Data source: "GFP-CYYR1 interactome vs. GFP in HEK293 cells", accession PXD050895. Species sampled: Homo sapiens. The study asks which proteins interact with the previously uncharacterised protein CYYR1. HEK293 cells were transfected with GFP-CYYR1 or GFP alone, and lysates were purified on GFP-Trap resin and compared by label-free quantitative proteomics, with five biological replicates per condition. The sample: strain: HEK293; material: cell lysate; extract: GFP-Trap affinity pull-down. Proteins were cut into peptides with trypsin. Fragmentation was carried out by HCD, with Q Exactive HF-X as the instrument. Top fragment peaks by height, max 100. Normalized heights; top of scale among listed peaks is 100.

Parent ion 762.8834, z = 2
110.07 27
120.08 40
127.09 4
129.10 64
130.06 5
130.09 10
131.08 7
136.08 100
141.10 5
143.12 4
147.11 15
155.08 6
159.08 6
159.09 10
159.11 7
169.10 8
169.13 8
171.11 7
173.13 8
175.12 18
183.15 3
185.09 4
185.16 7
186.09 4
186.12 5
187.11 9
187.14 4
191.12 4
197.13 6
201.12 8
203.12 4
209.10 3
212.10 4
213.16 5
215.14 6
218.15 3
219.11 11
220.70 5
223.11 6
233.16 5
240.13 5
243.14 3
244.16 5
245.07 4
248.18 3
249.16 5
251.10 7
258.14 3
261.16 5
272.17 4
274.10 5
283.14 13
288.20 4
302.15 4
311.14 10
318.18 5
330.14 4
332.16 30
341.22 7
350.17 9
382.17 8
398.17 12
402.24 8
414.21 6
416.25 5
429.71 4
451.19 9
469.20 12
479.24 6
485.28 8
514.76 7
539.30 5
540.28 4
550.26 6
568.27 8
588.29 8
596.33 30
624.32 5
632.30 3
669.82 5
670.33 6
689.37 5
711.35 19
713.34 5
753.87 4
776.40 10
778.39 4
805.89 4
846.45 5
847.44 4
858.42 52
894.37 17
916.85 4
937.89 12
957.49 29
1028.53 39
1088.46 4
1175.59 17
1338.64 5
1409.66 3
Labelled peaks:
imm Y 136.08
y8 858.42
imm F 120.08
y10 1028.53
b3-H2O 332.16
y6 596.33
y9 957.49
imm H 110.07
y7 711.35
y1 175.12
y11 1175.59
internal-YF-CO 283.14
internal-SYF 398.17
internal-FA 219.11
internal-YF 311.14
b2 187.11
b3 350.17
internal-YFA 382.17
b5 568.27
y11^2+ 588.29
b2-H2O 169.10
y4 402.24
internal-AV 171.11
internal-SY 251.10
a2 159.11
y10^2+ 514.76
b5-H2O 550.26
y9^2+ 479.24
internal-SY-CO 223.11
internal-FAV 318.18
y5 539.30
y12^2+ 669.82
y13^2+ 713.34
y12 1338.64
internal-FA-CO 191.12
internal-AV-CO 143.12
y8^2+ 429.71
precursor-H2O^2+ 753.87
y2 288.20
ID: VSYFAVFDGHGGIR
Probability: 99%
Other possibilities: n/a
Chemical formula: C71H101N19O19; Theoretical neutral mass: 1523.7521 Da; Error: +0.1 ppm; Intensity explained: 59%; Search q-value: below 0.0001; Precursor neutral mass: 1523.752 Da; Order not fixed by the main ion series: none